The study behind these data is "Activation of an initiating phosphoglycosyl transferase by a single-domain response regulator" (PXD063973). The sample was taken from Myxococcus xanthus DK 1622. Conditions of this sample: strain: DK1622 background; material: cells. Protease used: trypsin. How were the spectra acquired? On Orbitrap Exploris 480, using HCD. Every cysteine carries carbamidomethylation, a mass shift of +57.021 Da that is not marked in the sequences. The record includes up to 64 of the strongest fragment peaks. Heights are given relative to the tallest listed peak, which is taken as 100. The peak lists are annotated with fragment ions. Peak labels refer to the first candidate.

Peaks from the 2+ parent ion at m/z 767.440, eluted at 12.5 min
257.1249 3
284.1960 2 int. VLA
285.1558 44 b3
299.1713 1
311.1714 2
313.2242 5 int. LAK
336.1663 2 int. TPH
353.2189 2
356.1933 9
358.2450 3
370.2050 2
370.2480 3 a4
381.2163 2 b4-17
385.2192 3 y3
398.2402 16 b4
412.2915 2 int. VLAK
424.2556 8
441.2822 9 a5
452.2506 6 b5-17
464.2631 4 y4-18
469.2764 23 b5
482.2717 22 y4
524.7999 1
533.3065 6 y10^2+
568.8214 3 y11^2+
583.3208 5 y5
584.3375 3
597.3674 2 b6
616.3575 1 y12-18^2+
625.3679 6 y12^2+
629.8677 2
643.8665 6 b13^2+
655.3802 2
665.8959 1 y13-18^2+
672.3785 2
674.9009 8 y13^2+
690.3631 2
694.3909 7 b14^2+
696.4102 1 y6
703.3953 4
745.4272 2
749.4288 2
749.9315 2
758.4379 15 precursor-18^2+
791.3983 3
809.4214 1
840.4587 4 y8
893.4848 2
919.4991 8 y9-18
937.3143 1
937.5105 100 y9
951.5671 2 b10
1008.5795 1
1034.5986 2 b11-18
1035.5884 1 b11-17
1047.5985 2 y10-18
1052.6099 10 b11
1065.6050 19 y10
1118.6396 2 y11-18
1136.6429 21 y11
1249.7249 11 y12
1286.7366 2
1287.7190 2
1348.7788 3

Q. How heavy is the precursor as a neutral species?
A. Using (m/z − 1.00728) × 2, the mass is 1532.865 Da.

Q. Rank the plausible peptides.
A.
  GQVLAKPGSITPHTK: very strong

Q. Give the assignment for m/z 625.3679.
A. m/z 625.3679: y12^2+, the last 12 residues (LAKPGSITPHTK), charge 2+.

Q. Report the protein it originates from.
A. Elongation factor Tu 2 (tuf2, Q1D776), residues 292 to 306; the same sequence is also encoded elsewhere (other genes: 1).